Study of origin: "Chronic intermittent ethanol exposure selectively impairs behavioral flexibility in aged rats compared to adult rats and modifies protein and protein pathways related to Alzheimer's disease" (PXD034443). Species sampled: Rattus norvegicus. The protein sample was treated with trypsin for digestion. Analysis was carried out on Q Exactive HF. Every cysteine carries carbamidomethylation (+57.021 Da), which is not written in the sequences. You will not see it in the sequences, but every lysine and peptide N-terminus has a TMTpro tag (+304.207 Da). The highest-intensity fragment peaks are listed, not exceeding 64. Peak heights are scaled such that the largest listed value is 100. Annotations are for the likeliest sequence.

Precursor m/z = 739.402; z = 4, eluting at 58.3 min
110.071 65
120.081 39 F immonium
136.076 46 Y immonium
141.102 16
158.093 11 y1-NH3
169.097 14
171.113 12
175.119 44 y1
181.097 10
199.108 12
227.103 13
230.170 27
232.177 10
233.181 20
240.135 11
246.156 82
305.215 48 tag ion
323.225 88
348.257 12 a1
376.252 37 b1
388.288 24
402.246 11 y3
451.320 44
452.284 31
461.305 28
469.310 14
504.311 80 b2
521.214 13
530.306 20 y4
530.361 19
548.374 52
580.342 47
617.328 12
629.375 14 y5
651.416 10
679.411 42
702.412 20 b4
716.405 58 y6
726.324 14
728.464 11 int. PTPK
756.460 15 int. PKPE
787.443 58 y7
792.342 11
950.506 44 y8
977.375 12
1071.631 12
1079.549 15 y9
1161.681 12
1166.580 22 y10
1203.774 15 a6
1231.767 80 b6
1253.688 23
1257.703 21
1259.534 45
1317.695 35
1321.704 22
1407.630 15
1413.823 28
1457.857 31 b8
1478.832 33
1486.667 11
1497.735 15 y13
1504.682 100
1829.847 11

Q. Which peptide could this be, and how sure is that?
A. AQPTPKPEPSFSEYASVQVQR
Chance of being right: 0.99

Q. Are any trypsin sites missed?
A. It has none.